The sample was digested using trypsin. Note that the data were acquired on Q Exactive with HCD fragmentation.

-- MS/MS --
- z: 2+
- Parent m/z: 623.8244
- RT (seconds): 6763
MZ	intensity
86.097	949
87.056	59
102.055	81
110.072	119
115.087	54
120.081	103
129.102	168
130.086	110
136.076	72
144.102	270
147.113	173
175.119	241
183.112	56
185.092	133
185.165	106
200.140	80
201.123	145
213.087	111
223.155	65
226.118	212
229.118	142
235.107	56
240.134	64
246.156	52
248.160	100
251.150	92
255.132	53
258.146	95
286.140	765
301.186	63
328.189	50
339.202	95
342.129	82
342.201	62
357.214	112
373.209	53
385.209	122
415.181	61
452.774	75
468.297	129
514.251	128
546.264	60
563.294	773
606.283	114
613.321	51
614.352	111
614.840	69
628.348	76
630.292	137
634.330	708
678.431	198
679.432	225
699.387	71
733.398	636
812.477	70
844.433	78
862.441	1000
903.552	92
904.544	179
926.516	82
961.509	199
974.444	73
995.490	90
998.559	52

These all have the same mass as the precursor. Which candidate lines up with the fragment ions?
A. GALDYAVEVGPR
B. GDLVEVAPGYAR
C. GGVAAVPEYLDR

Answer: B (GDLVEVAPGYAR). Matched b and y ion counts: 1 for A, 11 for B and 2 for C.

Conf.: 99%
Matched peaks: immonium L/I = 86.097 | immonium E = 102.055 | immonium Y = 136.076 | y1 = 175.119 | internal DL-CO = 201.123 | internal APG = 226.118 | internal DL = 229.118 | internal YA = 235.107 | y2 = 246.156 | a3 = 258.146 | b3 = 286.140 | internal DLV = 328.189 | internal LVE = 342.201 | a4 = 357.214 | b4 = 385.209 | b5 = 514.251 | y5-NH3 = 546.264 | y5 = 563.294 | b6 = 613.321 | y6 = 634.330 | y7 = 733.398 | y8-H2O = 844.433 | y8 = 862.441 | y9 = 961.509